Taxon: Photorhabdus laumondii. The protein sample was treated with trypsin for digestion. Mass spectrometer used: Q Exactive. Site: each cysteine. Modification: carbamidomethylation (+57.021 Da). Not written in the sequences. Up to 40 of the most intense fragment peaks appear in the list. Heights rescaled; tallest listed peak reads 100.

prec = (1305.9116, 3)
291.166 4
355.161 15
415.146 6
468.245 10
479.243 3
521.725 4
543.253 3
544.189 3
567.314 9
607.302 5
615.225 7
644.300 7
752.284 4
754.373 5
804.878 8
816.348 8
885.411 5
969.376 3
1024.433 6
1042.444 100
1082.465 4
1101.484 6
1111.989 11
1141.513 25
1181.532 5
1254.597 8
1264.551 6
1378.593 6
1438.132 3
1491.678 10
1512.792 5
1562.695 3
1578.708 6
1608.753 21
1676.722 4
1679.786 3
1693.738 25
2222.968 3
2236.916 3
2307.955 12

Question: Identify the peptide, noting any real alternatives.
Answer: MPLHQFMSEYNLSDPSDDEAPEQIVPEGDTHDSGK - 99%

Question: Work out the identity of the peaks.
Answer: 291.166 y3+, 543.253 y5+, 644.300 y6+, 816.348 y8+, 1042.444 y10+, 521.725 y10++, 1141.513 y11+, 1254.597 y12+, 1608.753 y15+, 804.878 y15++, 1679.786 y16+, 2222.968 y21+, 1111.989 y21++, 479.243 b4+, 607.302 b5+, 754.373 b6+, 885.411 b7+, 1101.484 b9+, 1264.551 b10+, 1378.593 b11+, 1491.678 b12+, 1578.708 b13+, 1693.738 b14+, 2236.916 b19+, 2307.955 b20+, 1024.433 y10-H2O+, 1676.722 b14-NH3+, 355.161 int. PEQ, 415.146 int. DPSD, 468.245 int. PEQI, 544.189 int. PSDDE, 567.314 int. PEQIV, 615.225 int. PSDDEA

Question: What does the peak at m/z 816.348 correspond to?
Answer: That's y8+ at m/z 816.348, in other words the last 8 residues (GDTHDSGK), charge 1+.

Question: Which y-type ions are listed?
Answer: y3, y5, y6, y8, y10, y11, y12, y15, y16 and y21.

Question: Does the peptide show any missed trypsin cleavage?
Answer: No site was missed.

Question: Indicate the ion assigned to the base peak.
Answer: For m/z 1042.444, the assignment is y10+: the last 10 residues (PEGDTHDSGK), charge 1+.